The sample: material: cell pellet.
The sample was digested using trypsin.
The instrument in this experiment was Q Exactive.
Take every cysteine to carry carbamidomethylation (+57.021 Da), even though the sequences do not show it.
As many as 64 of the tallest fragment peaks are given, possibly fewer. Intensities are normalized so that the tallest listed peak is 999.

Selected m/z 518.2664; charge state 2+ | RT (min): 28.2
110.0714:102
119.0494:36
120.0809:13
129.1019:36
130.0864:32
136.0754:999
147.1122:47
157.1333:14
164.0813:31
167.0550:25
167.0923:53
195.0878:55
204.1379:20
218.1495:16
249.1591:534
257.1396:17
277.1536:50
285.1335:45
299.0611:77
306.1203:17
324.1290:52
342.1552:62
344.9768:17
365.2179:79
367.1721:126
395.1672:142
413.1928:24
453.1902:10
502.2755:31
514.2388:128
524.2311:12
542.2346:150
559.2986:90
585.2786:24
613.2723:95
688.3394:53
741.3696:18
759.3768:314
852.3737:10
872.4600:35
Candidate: YIAEGHFAK 99%
Modified residues: none; Elemental formula: C49H70N12O13; Monoisotopic mass: 1034.5185 Da; Mass error: -0.3 ppm; Bonds covered: 8 of 8; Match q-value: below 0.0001; Protein match: Carbamate kinase (HMPREF9195_01152, A0AA87TGI9); Residues whose order the peaks leave open: none
Peak labels: H immonium 110.0714, F immonium 120.0809, y1-H2O 129.1019, y1-NH3 130.0864, Y immonium 136.0754, y1 147.1122, internal-GH-CO 167.0923, internal-GH 195.0878, y2 218.1495, a2 249.1591, internal-HF-CO 257.1396, b2 277.1536, internal-HF 285.1335, internal-EGH-H2O 306.1203, internal-EGH 324.1290, internal-GHF 342.1552, y3 365.2179, internal-AEGH 395.1672, internal-GHFA 413.1928, y4 502.2755, y5 559.2986, y6 688.3394, y7-H2O 741.3696, y7 759.3768, y8 872.4600